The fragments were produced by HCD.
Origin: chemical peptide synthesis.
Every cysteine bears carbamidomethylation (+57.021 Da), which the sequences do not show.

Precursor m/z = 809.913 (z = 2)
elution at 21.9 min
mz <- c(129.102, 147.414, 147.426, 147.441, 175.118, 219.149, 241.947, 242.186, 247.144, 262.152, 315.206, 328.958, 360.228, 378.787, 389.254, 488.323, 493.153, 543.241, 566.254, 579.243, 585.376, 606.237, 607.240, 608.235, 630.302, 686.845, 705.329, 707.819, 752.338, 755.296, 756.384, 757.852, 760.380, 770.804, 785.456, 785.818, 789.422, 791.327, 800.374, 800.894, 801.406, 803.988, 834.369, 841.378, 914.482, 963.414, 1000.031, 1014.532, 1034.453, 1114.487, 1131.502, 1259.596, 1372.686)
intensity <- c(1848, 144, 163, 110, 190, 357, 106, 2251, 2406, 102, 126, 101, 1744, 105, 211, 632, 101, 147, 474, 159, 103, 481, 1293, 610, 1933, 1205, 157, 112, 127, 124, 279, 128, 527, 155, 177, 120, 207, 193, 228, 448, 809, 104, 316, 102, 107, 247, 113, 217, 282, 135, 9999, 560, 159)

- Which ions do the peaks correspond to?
  y11 (1131.50); b2 (247.14); LK internal (242.19); y12++ (630.30); b3 (360.23); y13++ (686.85); p-NH3++ (801.41); b4 (488.32); y12 (1259.60); y14++ (760.38); y11++ (566.25); a2 (219.15); y8 (834.37); y10 (1034.45); y9 (963.41); FLK internal (389.25); y1 (175.12); b7 (785.46); y13 (1372.69); y7 (705.33); b5 (585.38); y2 (262.15)

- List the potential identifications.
  VFLKPAEENSGNASR
Reliability: 0.99

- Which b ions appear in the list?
  b2, b3, b4, b5 and b7.